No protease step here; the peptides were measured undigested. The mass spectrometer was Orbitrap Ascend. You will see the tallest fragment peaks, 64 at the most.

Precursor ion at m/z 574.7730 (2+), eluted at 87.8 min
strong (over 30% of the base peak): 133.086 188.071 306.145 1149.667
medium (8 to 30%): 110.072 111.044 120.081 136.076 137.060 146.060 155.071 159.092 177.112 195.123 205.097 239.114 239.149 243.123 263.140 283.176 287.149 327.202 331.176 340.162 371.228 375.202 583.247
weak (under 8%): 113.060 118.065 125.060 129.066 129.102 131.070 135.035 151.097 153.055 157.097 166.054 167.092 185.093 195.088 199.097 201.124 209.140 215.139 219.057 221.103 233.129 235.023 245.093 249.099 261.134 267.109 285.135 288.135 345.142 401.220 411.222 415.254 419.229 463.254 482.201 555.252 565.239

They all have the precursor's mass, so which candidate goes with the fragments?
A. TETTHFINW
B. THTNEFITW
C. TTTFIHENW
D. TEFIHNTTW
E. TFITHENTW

The answer is B. b and y ion matches: 1 for A, 6 for B, 1 for C, 2 for D and 3 for E.

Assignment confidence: 99%
Fragment annotation:
- 110.072: immonium H
- 120.081: immonium F
- 159.092: immonium W
- 205.097: y1
- 221.103: b2-H2O
- 239.114: b2
- 288.135: y2-H2O
- 306.145: y2
- 340.162: b3
- 345.142: TNE internal
- 401.220: y3-H2O
- 419.229: y3
- 482.201: HTNE internal
- 555.252: a5
- 565.239: b5-H2O
- 583.247: b5